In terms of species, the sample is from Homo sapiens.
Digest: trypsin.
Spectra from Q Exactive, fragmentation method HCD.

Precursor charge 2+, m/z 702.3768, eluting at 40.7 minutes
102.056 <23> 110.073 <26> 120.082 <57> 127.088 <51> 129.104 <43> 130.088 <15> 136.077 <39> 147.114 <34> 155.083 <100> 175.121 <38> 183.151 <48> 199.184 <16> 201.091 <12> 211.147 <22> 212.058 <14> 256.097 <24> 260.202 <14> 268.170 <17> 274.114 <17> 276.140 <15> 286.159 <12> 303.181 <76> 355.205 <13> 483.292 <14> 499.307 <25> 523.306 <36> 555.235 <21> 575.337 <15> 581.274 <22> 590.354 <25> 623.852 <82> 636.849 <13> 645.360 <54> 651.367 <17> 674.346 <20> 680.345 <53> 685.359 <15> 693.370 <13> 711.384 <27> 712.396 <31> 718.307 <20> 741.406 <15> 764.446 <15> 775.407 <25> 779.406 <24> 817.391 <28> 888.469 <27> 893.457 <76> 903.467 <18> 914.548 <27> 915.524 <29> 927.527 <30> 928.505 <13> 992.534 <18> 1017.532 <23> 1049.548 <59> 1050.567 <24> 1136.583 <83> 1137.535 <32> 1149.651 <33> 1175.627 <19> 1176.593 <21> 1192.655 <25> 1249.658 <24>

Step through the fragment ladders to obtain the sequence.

The 2+ precursor ion, m/z 702.3768, has neutral mass 1402.739 Da.

y fragments, read from the C-terminus, starting with one water and one proton (19.018):
y1 175.121: +156.103 = R
y2 303.181: +128.060 = Q
y4 581.274: +278.093 = a gap that may be D + Y, or F + M, or M + M(+15.99) (this step gives no order)
y5 680.345: +99.071 = V
y6 779.406: +99.061 = V
y7 893.457: +114.051 = N
y8 992.534: +99.077 = V
y9 1049.548: +57.014 = G
y10 1136.583: +87.035 = S
y11 1249.658: +113.075 = L/I
Gap from the last y ion to MH+: 154.09 = a gap that may be G + P (this step gives no order)

With a proton (1.007) as the starting point, the b ladder from the N-terminus reads:
b2 155.083: +154.076 = a gap that may be G + P (this step gives no order)
b3 268.170: +113.087 = L/I
b4 355.205: +87.035 = S

Partial sequence: [154.076 Da]LSGVNVV[278.093 Da]QR. L is written for L/I.

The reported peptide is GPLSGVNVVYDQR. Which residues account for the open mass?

154.076: GP, 154.074 by calculation
278.093: YD, 278.090 by calculation
Its calculated mass is 1402.720 Da, and the precursor gives 1402.739.

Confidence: 0.99
Fragment assignments: b(2) = 155.08 | y(10) = 1136.58 | y(7) = 893.46 | y(2) = 303.18 | y(9) = 1049.55 | y(5) = 680.35 | a(2) = 127.09 | imm. Y = 136.08 | y(1) = 175.12 | y(11) = 1249.66 | y(6) = 779.41 | y(4) = 581.27 | y(8) = 992.53 | b(3) = 268.17 | b(4) = 355.21 | prec-18(2+) = 693.37